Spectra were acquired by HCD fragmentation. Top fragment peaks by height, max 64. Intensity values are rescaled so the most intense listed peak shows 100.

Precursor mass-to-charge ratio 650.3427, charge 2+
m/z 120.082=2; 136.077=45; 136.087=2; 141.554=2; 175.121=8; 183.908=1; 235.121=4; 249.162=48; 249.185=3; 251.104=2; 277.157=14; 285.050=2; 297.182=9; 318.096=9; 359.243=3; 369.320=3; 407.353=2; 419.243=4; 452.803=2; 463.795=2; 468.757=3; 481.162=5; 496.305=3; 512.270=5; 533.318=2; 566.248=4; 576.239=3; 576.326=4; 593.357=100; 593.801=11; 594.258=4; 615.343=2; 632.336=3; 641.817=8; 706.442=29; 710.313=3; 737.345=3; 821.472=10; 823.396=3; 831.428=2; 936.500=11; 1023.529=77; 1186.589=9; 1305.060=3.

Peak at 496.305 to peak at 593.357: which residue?
They sit 97.052 apart, and that matches proline (P) (residue mass 97.053).

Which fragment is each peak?
175.121 -> y1 +R, 359.243 -> y3 +AL, 496.305 -> y4 +H, 593.357 -> y5 +P, 297.182 -> y5(2+), 706.442 -> y6 +I, 821.472 -> y7 +D, 936.500 -> y8 +D, 468.757 -> y8(2+), 1023.529 -> y9 +S, 512.270 -> y9(2+), 1186.589 -> y10 +Y, 593.801 -> y10(2+), 277.157 -> b2 +LY, 576.326 -> y5-NH3, 576.239 -> b5-H2O, 249.162 -> a2, 235.121 -> internal PH, 251.104 -> internal YS, 318.096 -> internal SDD, 419.243 -> internal IPHA, 481.162 -> internal YSDD, 136.077 -> immonium Y

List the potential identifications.
LYSDDIPHALR, 0.99

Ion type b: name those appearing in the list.
b2.

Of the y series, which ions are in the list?
y1, y3, y4, y5, y6, y7, y8, y9 and y10.

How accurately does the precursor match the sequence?
The computed m/z is 650.3382; the error is therefore +6.9 ppm.

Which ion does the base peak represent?
Identity of m/z 593.357: y5 - the last 5 residues (PHALR), charge 1+.